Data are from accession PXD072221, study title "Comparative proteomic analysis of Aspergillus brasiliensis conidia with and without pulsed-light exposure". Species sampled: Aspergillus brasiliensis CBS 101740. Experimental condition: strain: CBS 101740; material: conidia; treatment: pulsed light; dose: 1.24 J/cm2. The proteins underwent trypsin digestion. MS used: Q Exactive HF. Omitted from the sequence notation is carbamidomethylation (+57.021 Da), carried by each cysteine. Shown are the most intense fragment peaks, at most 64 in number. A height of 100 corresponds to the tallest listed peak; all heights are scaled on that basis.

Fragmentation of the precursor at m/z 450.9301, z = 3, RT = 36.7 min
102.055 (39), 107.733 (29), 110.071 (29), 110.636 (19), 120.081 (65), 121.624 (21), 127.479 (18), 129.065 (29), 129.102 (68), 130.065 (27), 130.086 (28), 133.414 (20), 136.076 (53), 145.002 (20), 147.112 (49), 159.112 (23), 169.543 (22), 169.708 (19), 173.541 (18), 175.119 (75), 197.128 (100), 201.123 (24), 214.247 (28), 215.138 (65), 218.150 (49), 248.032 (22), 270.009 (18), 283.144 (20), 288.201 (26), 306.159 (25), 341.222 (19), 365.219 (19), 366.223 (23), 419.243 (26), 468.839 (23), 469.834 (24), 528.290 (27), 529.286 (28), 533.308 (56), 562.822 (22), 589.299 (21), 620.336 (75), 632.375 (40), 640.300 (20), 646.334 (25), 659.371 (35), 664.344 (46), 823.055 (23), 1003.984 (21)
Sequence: KYGLAVVSSSALR - 0.90
Mods: none
Chemical formula: C60H103N17O18
Monoisotopic mass: 1349.7667 Da
Precursor error: +1.3 ppm
Matched intensity: 21%
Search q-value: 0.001
From protein: HAD superfamily hydrolase (ASPBRDRAFT_78135, A0A1L9U8F8)
Neutral mass: 1349.768 Da
Order taken from the database: K1-A5, S8-A11
Annotated peaks:
ion	m/z
y(1)	175.119
y(6)	620.336
b(5)	533.308
immonium Y	136.076
b(6)	632.375
y(2)	288.201
b(7)^2	366.223